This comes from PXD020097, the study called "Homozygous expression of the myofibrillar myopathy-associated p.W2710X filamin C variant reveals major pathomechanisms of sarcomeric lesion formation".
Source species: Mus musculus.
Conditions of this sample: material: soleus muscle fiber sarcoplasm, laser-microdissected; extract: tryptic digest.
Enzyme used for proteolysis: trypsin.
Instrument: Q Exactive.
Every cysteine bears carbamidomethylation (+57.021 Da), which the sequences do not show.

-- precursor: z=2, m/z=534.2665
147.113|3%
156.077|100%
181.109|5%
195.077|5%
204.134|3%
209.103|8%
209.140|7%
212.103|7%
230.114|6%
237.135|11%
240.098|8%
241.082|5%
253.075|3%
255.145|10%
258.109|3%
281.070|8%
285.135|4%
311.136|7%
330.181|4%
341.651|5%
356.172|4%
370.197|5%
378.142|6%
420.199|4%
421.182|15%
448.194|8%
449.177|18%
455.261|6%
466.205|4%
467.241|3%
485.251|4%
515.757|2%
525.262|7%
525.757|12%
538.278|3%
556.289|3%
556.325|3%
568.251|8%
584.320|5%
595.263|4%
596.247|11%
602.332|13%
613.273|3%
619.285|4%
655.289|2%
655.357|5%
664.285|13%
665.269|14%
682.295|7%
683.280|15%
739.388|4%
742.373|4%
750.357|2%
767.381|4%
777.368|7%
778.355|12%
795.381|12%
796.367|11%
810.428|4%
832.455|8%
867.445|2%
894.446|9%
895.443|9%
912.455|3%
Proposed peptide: QEAHFSLVH
Estimated confidence: 99%
Competing matches: nothing close
Formula: C48H70N14O14 | Calculated monoisotopic mass: 1066.5196 Da | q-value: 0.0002 | Measured neutral mass: 1066.518 Da | Cleavage: one end was not made by the enzyme
Explained peaks:
y1	156.077
y2	255.145
y4	455.261
y5	602.332
y6	739.388
y6²⁺	370.197
y7	810.428
b2	258.109
b4	466.205
b5	613.273
b8	912.455
y2-H2O	237.135
y5-H2O	584.320
b2-H2O	240.098
b2-NH3	241.082
b3-H2O	311.136
b4-H2O	448.194
b4-NH3	449.177
b5-H2O	595.263
b5-NH3	596.247
b6-H2O	682.295
b6-NH3	683.280
b6-H2O²⁺	341.651
b7-H2O	795.381
b7-NH3	796.367
b8-H2O	894.446
a2	230.114
precursor-H2O²⁺	525.262
precursor-NH3²⁺	525.757
internal AH-CO	181.109
internal AH	209.103
internal HF	285.135
internal AHF	356.172
internal HFSL	485.251
b8-H2O iso1	895.443